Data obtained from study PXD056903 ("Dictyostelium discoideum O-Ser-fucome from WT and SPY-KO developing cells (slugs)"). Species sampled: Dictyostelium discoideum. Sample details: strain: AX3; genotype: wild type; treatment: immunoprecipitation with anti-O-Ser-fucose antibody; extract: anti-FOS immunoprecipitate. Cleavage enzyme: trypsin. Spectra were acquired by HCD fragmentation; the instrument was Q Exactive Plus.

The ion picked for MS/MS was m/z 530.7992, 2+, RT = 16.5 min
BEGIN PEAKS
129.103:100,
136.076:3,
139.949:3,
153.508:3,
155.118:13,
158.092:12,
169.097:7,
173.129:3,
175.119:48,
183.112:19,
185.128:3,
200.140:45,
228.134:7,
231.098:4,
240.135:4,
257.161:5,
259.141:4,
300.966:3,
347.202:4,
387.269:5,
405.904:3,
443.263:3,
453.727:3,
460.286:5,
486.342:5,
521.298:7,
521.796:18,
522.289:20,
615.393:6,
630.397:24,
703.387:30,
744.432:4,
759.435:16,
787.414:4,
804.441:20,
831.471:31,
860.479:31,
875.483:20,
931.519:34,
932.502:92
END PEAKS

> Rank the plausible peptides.
KGATGC[+57.0215]VLVR [99%]

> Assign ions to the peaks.
158.09: y_1-NH3+, 169.10: b_2-NH3+, 175.12: y_1+, 240.14: b_3-NH3+, 257.16: b_3+, 387.27: y_3+, 486.34: y_4+, 521.80: precursor-H2O++, 522.29: precursor-NH3++, 703.39: y_6+, 787.41: b_8+, 804.44: y_7+, 875.48: y_8+, 932.50: y_9+

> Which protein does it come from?
Profilin-1 (proA, P26199), residues 82 to 91.

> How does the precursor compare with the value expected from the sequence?
Against the calculated m/z of 530.8002, the error is -1.9 ppm.

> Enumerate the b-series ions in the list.
b3 and b8.